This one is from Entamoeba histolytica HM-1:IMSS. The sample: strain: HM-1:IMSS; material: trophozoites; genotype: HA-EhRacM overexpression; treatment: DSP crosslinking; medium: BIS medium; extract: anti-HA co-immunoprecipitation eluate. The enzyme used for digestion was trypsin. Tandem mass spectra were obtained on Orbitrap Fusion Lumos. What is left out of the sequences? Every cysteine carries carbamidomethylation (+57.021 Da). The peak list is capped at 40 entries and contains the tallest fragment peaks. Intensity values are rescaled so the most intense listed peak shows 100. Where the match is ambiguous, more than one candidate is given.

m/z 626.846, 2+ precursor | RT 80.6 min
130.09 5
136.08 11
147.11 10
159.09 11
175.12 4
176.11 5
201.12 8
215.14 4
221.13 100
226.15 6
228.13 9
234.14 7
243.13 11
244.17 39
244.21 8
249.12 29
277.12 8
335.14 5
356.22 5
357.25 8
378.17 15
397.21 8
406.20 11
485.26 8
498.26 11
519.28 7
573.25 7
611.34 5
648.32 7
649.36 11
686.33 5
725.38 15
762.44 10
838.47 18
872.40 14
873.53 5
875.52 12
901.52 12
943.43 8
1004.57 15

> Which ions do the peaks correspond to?
147.11 (y1 +K), 244.17 (y2 +P), 357.25 (y3 +L), 649.36 (y5 +EY), 762.44 (y6 +I), 875.52 (y7 +L), 1004.57 (y8 +E), 249.12 (b2 +TF), 378.17 (b3 +E), 130.09 (y1-NH3), 226.15 (y2-H2O), 221.13 (a2), 215.14 (internal EL-CO), 243.13 (internal EL), 277.12 (internal FE), 356.22 (internal ELI), 406.20 (internal IEY), 485.26 (internal ELIE), 519.28 (internal LIEY), 136.08 (imm Y)

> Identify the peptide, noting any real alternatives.
TFELIEYLPK
Certainty: high, 99%
Other contenders: n/a
Apparently also in the isolation window: DKAEELADAVLNLTYSK (3+), giving 234.14 (y2), 397.21 (y3), 498.26 (y4), 573.25 (b5), 611.34 (y5), 686.33 (b6), 725.38 (y6), 838.47 (y7), 872.40 (b8), 943.43 (b9)